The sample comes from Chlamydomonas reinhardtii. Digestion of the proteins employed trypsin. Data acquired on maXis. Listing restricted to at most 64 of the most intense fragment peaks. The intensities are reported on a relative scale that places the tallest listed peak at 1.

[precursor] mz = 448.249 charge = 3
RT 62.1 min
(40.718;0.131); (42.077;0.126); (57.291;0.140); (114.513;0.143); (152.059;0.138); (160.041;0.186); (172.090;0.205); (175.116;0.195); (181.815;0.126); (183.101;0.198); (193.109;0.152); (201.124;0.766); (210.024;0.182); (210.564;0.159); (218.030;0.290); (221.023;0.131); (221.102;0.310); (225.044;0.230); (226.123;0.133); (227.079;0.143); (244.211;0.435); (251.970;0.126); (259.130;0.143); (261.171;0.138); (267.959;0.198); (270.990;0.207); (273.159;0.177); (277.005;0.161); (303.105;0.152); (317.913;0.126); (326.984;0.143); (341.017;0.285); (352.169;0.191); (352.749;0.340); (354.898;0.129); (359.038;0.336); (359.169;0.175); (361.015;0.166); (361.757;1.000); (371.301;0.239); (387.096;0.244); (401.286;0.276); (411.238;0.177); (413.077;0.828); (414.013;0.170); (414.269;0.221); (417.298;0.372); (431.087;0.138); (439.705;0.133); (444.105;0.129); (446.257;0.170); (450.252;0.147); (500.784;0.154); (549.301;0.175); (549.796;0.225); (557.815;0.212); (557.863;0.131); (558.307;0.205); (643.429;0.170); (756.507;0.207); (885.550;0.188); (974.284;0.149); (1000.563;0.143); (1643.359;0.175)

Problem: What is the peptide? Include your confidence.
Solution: DLNDEINKLIR - 0.99

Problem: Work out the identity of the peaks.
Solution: y1 (175.116), y3 (401.286), y5 (643.429), y6 (756.507), y7 (885.550), y8 (1000.563), y8^2 (500.784), y9^2 (557.815), y9-17^2 (549.301), a2 (201.124)